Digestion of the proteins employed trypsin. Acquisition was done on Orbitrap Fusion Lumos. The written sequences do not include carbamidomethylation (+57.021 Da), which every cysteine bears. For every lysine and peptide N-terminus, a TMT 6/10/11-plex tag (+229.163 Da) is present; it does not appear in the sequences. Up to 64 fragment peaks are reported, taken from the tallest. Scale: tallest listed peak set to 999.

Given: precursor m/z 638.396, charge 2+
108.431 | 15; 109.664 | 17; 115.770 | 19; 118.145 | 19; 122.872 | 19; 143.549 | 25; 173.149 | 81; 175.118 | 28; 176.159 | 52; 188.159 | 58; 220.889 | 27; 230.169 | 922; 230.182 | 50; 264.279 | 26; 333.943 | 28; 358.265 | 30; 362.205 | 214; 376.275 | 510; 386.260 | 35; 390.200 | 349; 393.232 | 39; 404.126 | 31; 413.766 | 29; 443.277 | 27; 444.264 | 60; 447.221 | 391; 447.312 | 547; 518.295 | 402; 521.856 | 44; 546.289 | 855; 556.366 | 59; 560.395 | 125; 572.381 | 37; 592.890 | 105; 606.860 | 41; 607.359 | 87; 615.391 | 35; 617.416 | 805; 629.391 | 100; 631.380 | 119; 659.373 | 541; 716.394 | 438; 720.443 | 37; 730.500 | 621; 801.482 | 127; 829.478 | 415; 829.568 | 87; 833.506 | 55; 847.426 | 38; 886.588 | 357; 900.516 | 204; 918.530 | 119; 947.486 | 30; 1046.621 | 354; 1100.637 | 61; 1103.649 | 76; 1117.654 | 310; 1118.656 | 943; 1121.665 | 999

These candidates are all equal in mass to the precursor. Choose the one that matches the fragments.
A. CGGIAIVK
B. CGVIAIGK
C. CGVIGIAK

C, sequence CGVIGIAK. The b and y ions that match come to 6 for A, 10 for B and 14 for C.

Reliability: near certain
Explained peaks: tag ion at 230.169; y1-H2O at 358.265; a1 at 362.205; y1 at 376.275; b1 at 390.200; b2 at 447.221; y2 at 447.312; a3 at 518.295; b3 at 546.289; y3 at 560.395; y4 at 617.416; precursor-H2O(2+) at 629.391; a4 at 631.380; b4 at 659.373; b5 at 716.394; y5 at 730.500; a6 at 801.482; b6 at 829.478; y6 at 829.568; y7 at 886.588; b7 at 900.516